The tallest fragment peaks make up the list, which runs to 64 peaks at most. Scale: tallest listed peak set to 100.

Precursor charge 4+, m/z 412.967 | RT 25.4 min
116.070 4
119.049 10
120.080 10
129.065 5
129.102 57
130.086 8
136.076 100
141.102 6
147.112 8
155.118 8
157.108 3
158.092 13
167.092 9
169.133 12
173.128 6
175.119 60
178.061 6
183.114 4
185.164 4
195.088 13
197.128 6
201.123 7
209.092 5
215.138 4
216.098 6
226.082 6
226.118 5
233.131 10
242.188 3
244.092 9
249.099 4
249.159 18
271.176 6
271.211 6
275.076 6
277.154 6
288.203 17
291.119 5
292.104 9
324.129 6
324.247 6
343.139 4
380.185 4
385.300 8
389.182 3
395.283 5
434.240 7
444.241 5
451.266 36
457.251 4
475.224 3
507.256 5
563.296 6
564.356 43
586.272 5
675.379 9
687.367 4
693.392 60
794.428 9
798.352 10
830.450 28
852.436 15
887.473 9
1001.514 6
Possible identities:
1. IKNEYNGHEIYLR: 0.99
Modified residues: none
Formula: C74H113N21O22
Monoisotopic mass: 1647.8369 Da
Explained intensity: 61%
Backbone bonds with an ion: 9 of 12
Source protein: Gluconate kinase (gntK, A0A0B6AIY6)
Species: Priestia megaterium
Neutral mass: 1647.839 Da
Fragment annotation:
ion	m/z
imm Y	136.076
y1-H2O	157.108
y1-NH3	158.092
int GH-CO	167.092
y1	175.119
int GH	195.088
int NE-CO	216.098
int NE-H2O	226.082
b2	242.188
int NE	244.092
int IY-CO	249.159
y2-NH3	271.176
int IY	277.154
y2	288.203
int GHE	324.129
y3-NH3	434.240
y7²⁺	444.241
y3	451.266
y4	564.356
y5-H2O	675.379
y5	693.392
y6	830.450
y7	887.473
y8	1001.514

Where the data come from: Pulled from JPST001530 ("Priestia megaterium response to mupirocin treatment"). Sampled organism(s): Priestia megaterium NBRC 15308 = ATCC 14581. Sample conditions: strain: NBRC 15308 (ATCC 14581). Protease for the digest: trypsin. For these measurements the instrument was Q Exactive.